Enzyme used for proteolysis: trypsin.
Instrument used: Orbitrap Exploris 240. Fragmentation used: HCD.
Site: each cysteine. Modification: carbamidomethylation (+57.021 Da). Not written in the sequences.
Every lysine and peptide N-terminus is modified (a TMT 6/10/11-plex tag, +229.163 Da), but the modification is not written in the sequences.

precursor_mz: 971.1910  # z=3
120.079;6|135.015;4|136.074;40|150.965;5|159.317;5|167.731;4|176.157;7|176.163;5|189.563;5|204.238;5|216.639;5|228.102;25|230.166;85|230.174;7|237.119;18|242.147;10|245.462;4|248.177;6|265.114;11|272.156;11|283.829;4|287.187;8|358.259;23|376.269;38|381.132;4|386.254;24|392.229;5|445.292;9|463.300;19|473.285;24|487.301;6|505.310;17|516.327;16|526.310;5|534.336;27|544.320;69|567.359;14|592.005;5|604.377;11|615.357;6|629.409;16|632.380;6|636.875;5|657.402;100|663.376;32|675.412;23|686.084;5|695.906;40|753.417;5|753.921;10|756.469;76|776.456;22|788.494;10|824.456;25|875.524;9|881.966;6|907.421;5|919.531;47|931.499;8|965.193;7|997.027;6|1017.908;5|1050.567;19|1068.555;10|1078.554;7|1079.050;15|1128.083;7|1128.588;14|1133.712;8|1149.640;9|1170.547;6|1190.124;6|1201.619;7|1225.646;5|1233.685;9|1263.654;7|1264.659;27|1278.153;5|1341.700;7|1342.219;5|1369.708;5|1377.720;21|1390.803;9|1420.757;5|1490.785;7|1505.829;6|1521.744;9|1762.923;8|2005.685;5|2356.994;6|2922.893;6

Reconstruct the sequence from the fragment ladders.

The neutral mass calculated from the precursor m/z 971.1910 and charge 3+ is 2910.551 Da.

y ions in order from the C-terminus, measured from water plus a proton (19.018):
y1 376.269: +357.251 = K(+229.16)
y2 463.300: +87.031 = S
y3 534.336: +71.036 = A
y4 663.376: +129.040 = E
y5 776.456: +113.080 = L/I
y6 1133.712: +357.256 = K(+229.16)
y8 1390.803: +257.091 = a gap that fits C(+57.02) + P, or E + Q (order open)
y9 1505.829: +115.026 = D
y ion 1762.923: +257.094 = a gap that fits C(+57.02) + P, or E + Q (order open)
From the last y ion to the whole peptide (MH+): 1148.64 = a stretch that the mass alone does not identify

b series, N-terminal end first, starting from the mass of a proton (1.007):
b1 287.187: +286.180 = G with the terminal +229.16
b2 386.254: +99.067 = V
b3 473.285: +87.031 = S
b4 544.320: +71.035 = A
b5 657.402: +113.082 = L/I
b6 756.469: +99.067 = V
b7 919.531: +163.062 = Y
b8 1050.567: +131.036 = M
b9 1149.640: +99.073 = V
b10 1264.659: +115.019 = D
b ion 1521.744: +257.085 = a gap that fits C(+57.02) + P, or E + Q (order open)

From b 1264.659, y 1505.829 and the neutral mass: 142.08 = tentatively A + A

From these steps alone: GVSALVYMVD<142.08>D<257.091>KLEASK. L stands for leucine or isoleucine, which have the same mass.

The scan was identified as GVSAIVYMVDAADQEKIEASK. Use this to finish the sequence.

142.08: AA, 142.074 by calculation
257.091: QE, 257.101 by calculation
Whole peptide: calculated 2910.598 Da, measured 2910.551.

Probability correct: 99%
Peak annotations: 376.269 [y(1)+], 463.300 [y(2)+], 534.336 [y(3)+], 663.376 [y(4)+], 776.456 [y(5)+], 1133.712 [y(6)+], 567.359 [y(6)++], 1390.803 [y(8)+], 695.906 [y(8)++], 1505.829 [y(9)+], 753.417 [y(9)++], 824.456 [y(11)++], 1762.923 [y(12)+], 881.966 [y(12)++], 931.499 [y(13)++], 997.027 [y(14)++], 1078.554 [y(15)++], 1128.083 [y(16)++], 1263.654 [y(19)++], 287.187 [b(1)+], 386.254 [b(2)+], 473.285 [b(3)+], 544.320 [b(4)+], 657.402 [b(5)+], 756.469 [b(6)+], 919.531 [b(7)+], 1050.567 [b(8)+], 1149.640 [b(9)+], 1264.659 [b(10)+], 1521.744 [b(13)+], 1068.555 [b(16)++], 516.327 [y(3)-H2O+], 526.310 [b(4)-H2O+], 358.259 [a(2)+], 445.292 [a(3)+], 629.409 [a(5)+], 965.193 [parent-H2O+++], 272.156 [int. SAI], 487.301 [int. EK], 615.357 [int. QEK], 136.074 [imm(Y)], 230.166 [tag ion], 1079.050 [y(15)++ isotope], 1128.588 [y(16)++ isotope]